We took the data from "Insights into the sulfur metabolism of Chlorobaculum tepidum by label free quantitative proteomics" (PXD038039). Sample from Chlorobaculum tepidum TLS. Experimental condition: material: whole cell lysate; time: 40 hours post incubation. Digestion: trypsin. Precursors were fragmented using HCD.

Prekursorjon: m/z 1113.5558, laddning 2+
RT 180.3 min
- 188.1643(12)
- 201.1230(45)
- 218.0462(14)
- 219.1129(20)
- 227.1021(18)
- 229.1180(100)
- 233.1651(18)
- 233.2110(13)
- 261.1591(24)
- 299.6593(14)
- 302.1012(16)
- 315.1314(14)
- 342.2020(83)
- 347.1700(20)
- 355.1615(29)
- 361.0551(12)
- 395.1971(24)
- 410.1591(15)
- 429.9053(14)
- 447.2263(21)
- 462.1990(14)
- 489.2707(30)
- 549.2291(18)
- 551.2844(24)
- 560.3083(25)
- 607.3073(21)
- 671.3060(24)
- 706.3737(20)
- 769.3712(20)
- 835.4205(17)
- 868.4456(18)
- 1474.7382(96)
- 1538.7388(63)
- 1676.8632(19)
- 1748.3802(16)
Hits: {"DLIFAQPEQTLAEVFETM(ox)K": "good, 90%"}
PTMs: oxidation on M18; Formula: C100H156N22O33S; Calculated monoisotopic mass: 2225.0926 Da; Error: +2.0 ppm; Share of listed intensity explained: 73%; Bond coverage: 7 of 18; From protein: Cysteine synthase/cystathionine beta-synthase family protein (CT1921, Q8KB68); Location: 344-362
Peak assignments:
- 188.1643(12) "?"
- 201.1230(45) "a2"
- 218.0462(14) "?"
- 219.1129(20) "internal-FA"
- 227.1021(18) "internal-PE"
- 229.1180(100) "b2"
- 233.1651(18) "internal-IF-CO"
- 233.2110(13) "?"
- 261.1591(24) "internal-IF"
- 299.6593(14) "?"
- 302.1012(16) "?"
- 315.1314(14) "?"
- 342.2020(83) "b3"
- 347.1700(20) "internal-FAQ"
- 355.1615(29) "internal-QPE"
- 361.0551(12) "?"
- 395.1971(24) "y3"
- 410.1591(15) "?"
- 429.9053(14) "?"
- 447.2263(21) "internal-AEVF"
- 462.1990(14) "?"
- 489.2707(30) "b4"
- 549.2291(18) "?"
- 551.2844(24) "?"
- 560.3083(25) "b5"
- 607.3073(21) "y5-CH4SO"
- 671.3060(24) "y5"
- 706.3737(20) "y6-CH4SO"
- 769.3712(20) "?"
- 835.4205(17) "y7-CH4SO"
- 868.4456(18) "?"
- 1474.7382(96) "y13-CH4SO"
- 1538.7388(63) "y13"
- 1676.8632(19) "?"
- 1748.3802(16) "?"